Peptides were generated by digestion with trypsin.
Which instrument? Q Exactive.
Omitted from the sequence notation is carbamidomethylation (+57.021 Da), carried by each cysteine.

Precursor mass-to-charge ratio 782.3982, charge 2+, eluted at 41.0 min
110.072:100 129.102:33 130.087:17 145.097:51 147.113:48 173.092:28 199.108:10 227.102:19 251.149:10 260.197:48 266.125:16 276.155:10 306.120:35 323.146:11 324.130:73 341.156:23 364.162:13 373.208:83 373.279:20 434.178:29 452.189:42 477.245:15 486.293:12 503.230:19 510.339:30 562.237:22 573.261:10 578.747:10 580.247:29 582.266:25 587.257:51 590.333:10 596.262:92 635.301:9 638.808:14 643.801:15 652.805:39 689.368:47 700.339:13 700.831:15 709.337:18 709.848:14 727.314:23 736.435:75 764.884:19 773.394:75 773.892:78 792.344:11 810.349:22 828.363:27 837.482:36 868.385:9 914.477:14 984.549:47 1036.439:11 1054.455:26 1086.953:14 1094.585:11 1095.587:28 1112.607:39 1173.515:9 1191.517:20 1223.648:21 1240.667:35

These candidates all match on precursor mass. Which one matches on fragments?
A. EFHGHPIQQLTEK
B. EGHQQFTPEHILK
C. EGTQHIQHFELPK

Choose B, EGHQQFTPEHILK. Ion matches (b and y): 3 for A, 20 for B and 4 for C.

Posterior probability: 0.99
Assigned peaks: 110.072 imm(H); 129.102 y1-H2O; 130.087 y1-NH3; 147.113 y1; 199.108 int(TP); 227.102 int(PE); 251.149 int(HI); 260.197 y2; 266.125 int(HQ); 306.120 b3-H2O; 323.146 int(GHQ); 324.130 b3; 364.162 b6^2; 373.279 y3; 434.178 b4-H2O; 452.189 b4; 477.245 int(PEHI); 510.339 y4; 562.237 b5-H2O; 580.247 b5; 587.257 b10-H2O^2; 590.333 int(PEHIL); 596.262 b10^2; 643.801 b11-H2O^2; 652.805 b11^2; 689.368 y11^2; 700.339 b12-H2O^2; 700.831 b12-NH3^2; 727.314 b6; 736.435 y6; 773.394 precursor-H2O^2; 773.892 precursor-NH3^2; 810.349 b7-H2O; 828.363 b7; 837.482 y7; 984.549 y8; 1036.439 b9-H2O; 1054.455 b9; 1095.587 y9-NH3; 1112.607 y9; 1173.515 b10-H2O; 1191.517 b10; 1223.648 y10-NH3; 1240.667 y10